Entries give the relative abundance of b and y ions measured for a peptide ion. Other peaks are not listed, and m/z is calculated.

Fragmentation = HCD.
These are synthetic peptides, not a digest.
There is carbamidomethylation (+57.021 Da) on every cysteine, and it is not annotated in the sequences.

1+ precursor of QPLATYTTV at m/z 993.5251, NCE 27
219.134,40 [y2]
226.119,16 [b2]
320.182,14 [y3]
339.203,47 [b3]
410.240,39 [b4]
483.245,24 [y4]
511.287,58 [b5]
584.293,43 [y5]
655.330,13 [y6]
674.351,100 [b6]
768.414,8 [y7]
865.467,20 [y8]

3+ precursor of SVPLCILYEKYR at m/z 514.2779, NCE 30
175.119,13 [y1]
187.108,25 [b2]
338.182,8 [y2]
379.695,5 [y5++]
436.237,2 [y6++]
466.277,12 [y3]
492.779,6 [y7++]
572.795,59 [y8++]
595.320,17 [y4]
629.337,43 [y9++]
677.863,100 [y10++]
758.383,34 [y5]
871.467,33 [y6]
984.551,20 [y7]
1144.582,26 [y8]
1257.666,3 [y9]

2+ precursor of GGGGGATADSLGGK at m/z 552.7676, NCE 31
115.050,7 [b2]
147.113,10 [y1]
172.072,13 [b3]
204.134,7 [y2]
229.093,14 [b4]
261.156,22 [y3]
286.115,15 [b5]
357.152,14 [b6]
374.240,5 [y4]
374.695,4 [y8++]
461.272,16 [y5]
495.746,4 [y12++]
524.257,4 [y13++]
576.299,34 [y6]
647.336,52 [y7]
748.384,100 [y8]
819.421,28 [y9]
876.442,27 [y10]
933.464,12 [y11]
990.485,6 [y12]

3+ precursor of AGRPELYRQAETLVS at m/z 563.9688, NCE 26
106.050,7 [y1]
205.118,7 [y2]
285.167,1 [b3]
419.250,1 [y4]
472.259,1 [b8++]
511.262,1 [b5]
536.288,1 [b9++]
571.807,1 [b10++]
624.346,1 [b6]
636.328,7 [b11++]
686.852,34 [b12++]
743.394,100 [b13++]
792.928,28 [b14++]
943.511,1 [b8]

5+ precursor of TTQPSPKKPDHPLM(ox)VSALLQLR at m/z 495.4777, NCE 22
175.119,11 [y1]
203.103,11 [b2]
208.634,4 [y3++]
265.176,20 [y4++]
288.203,25 [y2]
321.719,15 [y5++]
416.262,100 [y3]
476.593,6 [b13+++]
525.605,16 [b14+++]
529.346,90 [y4]
558.628,13 [b15+++]
587.638,29 [b16+++]
609.317,6 [b11++]
611.317,27 [b17+++]
642.430,15 [y5]
649.012,6 [b18+++]
713.467,19 [y6]
787.903,10 [b14++]
837.438,7 [b15++]
880.954,8 [b16++]
916.472,56 [b17++]
973.014,4 [b18++]

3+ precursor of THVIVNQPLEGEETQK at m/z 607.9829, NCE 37
147.113,12 [y1]
239.114,56 [b2]
275.171,11 [y2]
275.671,4 [b5++]
332.692,12 [b6++]
338.182,100 [b3]
376.219,24 [y3]
396.722,10 [b7++]
445.248,2 [b8++]
451.266,83 [b4]
505.262,15 [y4]
515.756,7 [y9++]
550.335,51 [b5]
566.311,1 [b10++]
634.304,5 [y5]
664.378,26 [b6]
691.326,46 [y6]
792.436,38 [b7]
820.368,50 [y7]
933.452,17 [y8]
1030.505,30 [y9]

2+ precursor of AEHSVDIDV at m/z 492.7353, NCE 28
118.086,80 [y1]
233.113,63 [y2]
320.140,14 [b6++]
338.146,15 [b3]
425.178,13 [b4]
524.246,16 [b5]
639.273,100 [b6]
752.357,51 [b7]
867.384,81 [b8]

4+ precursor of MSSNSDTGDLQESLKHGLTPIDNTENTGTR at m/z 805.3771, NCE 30
175.119,19 [y1]
219.080,54 [b2]
333.188,15 [y3]
420.155,8 [b4]
434.236,21 [y4]
548.279,71 [y5]
585.299,8 [y16+++]
609.291,72 [y11++]
659.815,20 [y12++]
677.321,71 [y6]
778.369,42 [y7]
813.398,10 [y15++]
866.432,17 [y24+++]
892.412,57 [y8]
895.310,12 [b9]
904.774,9 [y25+++]
977.503,21 [y18++]
1000.810,32 [y28+++]
1001.463,32 [b19++]
1007.439,100 [y9]
1029.820,18 [y29+++]
1120.523,11 [y10]
1217.576,59 [y11]
1248.620,15 [y23++]

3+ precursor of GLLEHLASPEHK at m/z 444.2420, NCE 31
147.113,29 [y1]
171.113,30 [b2]
255.637,8 [y4++]
284.172,27 [y2]
299.153,3 [y5++]
413.214,2 [y3]
459.743,84 [y8++]
510.267,27 [y4]
524.265,28 [y9++]
550.298,4 [b5]
580.807,100 [y10++]
597.299,24 [y5]
663.382,3 [b6]
668.336,45 [y6]
734.420,4 [b7]
781.420,30 [y7]
918.479,9 [y8]
1047.522,1 [y9]
1047.547,1 [b10]

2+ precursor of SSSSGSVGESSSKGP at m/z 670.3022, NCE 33
116.071,19 [y1]
173.092,43 [y2]
175.071,31 [b2]
262.103,5 [b3]
301.187,21 [y3]
349.135,4 [b4]
388.219,16 [y4]
406.157,5 [b5]
467.727,1 [y10++]
475.251,15 [y5]
493.189,5 [b6]
496.238,1 [y11++]
539.754,3 [y12++]
562.283,31 [y6]
583.270,7 [y13++]
592.257,5 [b7]
612.771,1 [b14++]
626.786,2 [y14++]
649.279,1 [b8]
691.326,13 [y7]
748.347,100 [y8]
778.321,4 [b9]
847.416,30 [y9]
865.353,2 [b10]
934.448,20 [y10]
952.385,1 [b11]
991.469,38 [y11]
1039.417,1 [b12]
1078.501,22 [y12]
1165.533,13 [y13]
1167.512,3 [b13]
1224.534,7 [b14]

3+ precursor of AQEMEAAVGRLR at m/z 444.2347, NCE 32
175.119,28 [y1]
200.103,25 [b2]
288.203,3 [y2]
300.701,3 [y5++]
329.146,5 [b3]
336.219,5 [y6++]
371.738,28 [y7++]
436.259,24 [y8++]
501.326,5 [y4]
501.779,53 [y9++]
566.301,100 [y10++]
600.394,3 [y5]
630.330,10 [y11++]
671.431,5 [y6]

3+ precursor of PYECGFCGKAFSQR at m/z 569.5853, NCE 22
175.119,2 [y1]
261.123,25 [b2]
390.166,8 [b3]
390.210,6 [y3]
397.219,2 [y7++]
477.235,4 [y8++]
537.278,6 [y4]
579.280,14 [y10++]
585.739,5 [b10++]
607.218,2 [b5]
608.315,15 [y5]
659.295,36 [y11++]
723.816,100 [y12++]
754.286,3 [b6]
793.432,4 [y7]
805.348,56 [y13++]
914.317,2 [b7]
971.339,2 [b8]